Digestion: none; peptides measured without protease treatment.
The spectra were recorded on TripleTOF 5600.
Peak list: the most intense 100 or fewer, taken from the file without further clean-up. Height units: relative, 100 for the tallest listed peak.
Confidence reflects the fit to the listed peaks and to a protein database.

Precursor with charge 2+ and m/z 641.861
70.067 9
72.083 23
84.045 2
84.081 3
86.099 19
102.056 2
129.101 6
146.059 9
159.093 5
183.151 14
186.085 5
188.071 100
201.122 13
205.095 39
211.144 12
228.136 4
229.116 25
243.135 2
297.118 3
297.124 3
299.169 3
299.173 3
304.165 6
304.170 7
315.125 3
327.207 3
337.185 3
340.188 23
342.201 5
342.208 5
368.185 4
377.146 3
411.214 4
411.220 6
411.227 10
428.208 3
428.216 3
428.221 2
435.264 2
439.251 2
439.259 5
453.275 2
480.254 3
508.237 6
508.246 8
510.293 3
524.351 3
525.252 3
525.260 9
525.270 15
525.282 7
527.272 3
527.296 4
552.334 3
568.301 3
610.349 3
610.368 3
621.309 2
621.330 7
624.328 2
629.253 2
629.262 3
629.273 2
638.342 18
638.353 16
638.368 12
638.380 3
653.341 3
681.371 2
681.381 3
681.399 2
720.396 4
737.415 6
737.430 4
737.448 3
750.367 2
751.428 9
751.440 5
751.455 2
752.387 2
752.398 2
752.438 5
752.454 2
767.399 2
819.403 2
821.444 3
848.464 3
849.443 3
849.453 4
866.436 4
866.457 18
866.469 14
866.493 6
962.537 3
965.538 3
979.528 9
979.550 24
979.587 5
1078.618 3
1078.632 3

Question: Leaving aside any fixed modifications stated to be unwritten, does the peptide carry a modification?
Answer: No modification to report.

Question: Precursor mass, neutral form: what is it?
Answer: A neutral mass of 1281.707 Da follows from (m/z − 1.00728) × 2.

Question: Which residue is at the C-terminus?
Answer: The residue is tryptophan (W).

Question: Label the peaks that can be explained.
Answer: P immonium = 70.067, V immonium = 72.083, E-H2O immonium = 84.045, L/I immonium = 86.099, E immonium = 102.056, W immonium = 159.093, a2 = 201.122, y1 = 205.095, b2 = 229.116, internal ANL = 299.169, y2 = 304.165, internal ELP = 340.188, b3 = 342.201, internal PIEA = 411.220, internal IEAN = 428.216, b4 = 439.259, b5 = 552.334, internal PIEANL = 638.353, b6 = 681.381, b8-H2O = 848.464, b8-NH3 = 849.443, b8 = 866.457, b9-NH3 = 962.537, b9 = 979.550, b10 = 1078.618

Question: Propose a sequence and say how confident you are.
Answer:
* VELPIEANLVW: near certain

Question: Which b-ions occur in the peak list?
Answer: b2, b3, b4, b5, b6, b8, b9 and b10.